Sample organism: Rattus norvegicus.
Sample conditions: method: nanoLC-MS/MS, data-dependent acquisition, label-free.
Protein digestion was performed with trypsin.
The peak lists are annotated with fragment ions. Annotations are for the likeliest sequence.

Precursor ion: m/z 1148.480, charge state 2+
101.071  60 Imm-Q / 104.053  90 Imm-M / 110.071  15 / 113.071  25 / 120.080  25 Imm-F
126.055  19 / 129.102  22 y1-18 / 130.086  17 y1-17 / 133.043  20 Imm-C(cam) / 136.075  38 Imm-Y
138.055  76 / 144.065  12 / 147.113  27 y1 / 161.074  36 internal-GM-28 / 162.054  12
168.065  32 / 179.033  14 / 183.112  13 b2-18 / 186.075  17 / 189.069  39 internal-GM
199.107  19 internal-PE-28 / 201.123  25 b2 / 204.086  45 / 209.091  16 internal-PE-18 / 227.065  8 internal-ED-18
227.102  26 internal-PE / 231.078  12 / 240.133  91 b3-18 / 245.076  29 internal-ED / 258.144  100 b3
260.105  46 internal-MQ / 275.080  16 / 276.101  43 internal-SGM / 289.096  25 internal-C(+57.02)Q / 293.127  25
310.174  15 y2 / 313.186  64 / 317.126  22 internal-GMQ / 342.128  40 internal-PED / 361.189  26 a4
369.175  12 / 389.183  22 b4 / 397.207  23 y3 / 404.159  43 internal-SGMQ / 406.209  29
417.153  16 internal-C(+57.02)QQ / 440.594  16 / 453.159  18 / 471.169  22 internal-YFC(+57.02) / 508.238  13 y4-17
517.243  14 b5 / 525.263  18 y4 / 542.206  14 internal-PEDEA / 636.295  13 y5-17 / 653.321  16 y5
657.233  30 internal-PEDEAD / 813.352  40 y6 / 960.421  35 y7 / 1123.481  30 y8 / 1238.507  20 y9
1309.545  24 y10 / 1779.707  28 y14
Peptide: ISGMQPEDEADYFC(+57.02)QQSYK
Assignment confidence: confident, 99%
Formula: C98H142N24O36S2
Calculated monoisotopic mass: 2294.9460 Da
Cleavages seen: 14 of 18
Protein match: Ig-like domain-containing protein (A0ABK0LQ52)
Organism: Rattus norvegicus